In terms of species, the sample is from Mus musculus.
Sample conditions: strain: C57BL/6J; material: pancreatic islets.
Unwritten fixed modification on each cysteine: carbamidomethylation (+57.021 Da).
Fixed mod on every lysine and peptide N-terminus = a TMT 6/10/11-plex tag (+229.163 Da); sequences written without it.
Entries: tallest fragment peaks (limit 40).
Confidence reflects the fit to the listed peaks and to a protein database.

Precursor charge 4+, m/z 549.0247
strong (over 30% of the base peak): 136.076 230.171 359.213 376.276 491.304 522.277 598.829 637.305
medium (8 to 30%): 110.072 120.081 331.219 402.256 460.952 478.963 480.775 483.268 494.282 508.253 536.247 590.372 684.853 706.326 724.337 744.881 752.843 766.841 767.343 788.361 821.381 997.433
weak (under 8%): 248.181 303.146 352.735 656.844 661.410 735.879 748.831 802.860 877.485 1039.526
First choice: EYN[+0.9840]STGDYRSEAVDK (prob. 99%)
Monoisotopic mass: 2192.0639 Da
Mass error: +2.6 ppm
Species: Mus musculus
Neutral mass: 2192.070 Da
Order not fixed by the main ion series: G6-D7, Y8-R9, S10-E11
Fragment assignments: 136.076 [immonium Y] | 230.171 [intact tag] | 359.213 [b1] | 376.276 [y1] | 491.304 [y2] | 494.282 [a2] | 522.277 [b2] | 536.247 [internal YRSE] | 590.372 [y3] | 598.829 [y8++] | 637.305 [b3] | 661.410 [y4] | 684.853 [y10++] | 706.326 [b4-H2O] | 724.337 [b4] | 766.841 [b11++] | 767.343 [b11++ M+1] | 877.485 [y6] | 997.433 [b7]